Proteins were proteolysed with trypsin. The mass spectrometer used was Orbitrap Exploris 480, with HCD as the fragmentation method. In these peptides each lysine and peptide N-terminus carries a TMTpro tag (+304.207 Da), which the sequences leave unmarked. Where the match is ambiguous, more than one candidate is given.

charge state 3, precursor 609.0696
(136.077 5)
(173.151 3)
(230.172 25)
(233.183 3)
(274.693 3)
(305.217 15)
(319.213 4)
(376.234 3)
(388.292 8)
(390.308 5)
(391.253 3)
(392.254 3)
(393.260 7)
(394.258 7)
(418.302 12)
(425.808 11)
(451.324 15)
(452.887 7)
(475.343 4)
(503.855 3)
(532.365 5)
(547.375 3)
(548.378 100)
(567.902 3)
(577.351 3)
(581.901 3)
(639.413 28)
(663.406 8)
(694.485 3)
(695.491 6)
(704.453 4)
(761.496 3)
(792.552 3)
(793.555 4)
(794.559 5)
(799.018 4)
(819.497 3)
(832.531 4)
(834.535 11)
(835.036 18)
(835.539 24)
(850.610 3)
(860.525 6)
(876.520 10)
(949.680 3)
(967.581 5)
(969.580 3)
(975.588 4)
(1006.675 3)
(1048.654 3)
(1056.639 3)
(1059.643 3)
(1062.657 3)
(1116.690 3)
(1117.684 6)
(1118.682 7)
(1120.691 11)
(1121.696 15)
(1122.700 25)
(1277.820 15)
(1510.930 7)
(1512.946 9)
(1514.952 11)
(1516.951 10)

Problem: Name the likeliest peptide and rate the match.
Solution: LKVGGVDPK (confidence 99%)

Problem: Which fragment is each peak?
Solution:
ion	m/z
y2	548.378
b7 2+	639.413
b7	1277.820
whole tag	305.217
y1	451.324
b1	418.302
b2 2+	425.808
y6	876.520
y3	663.406
b5 2+	532.365
a1	390.308
y7	975.588
y8 2+	704.453
b3 2+	475.343
b2	850.610
y5	819.497
b6 2+	581.901
b3	949.680
y2 2+	274.693
b4 2+	503.855

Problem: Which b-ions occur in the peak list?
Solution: b1, b2, b3, b4, b5, b6 and b7.

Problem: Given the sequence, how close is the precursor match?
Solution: +11.8 ppm, based on a calculated m/z of 609.0624.

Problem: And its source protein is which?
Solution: CCR4-NOT transcription complex subunit 1 (Cnot1, Q6ZQ08), residues 1558 to 1566.

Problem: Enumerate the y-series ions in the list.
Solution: y1, y2, y3, y5, y6, y7 and y8.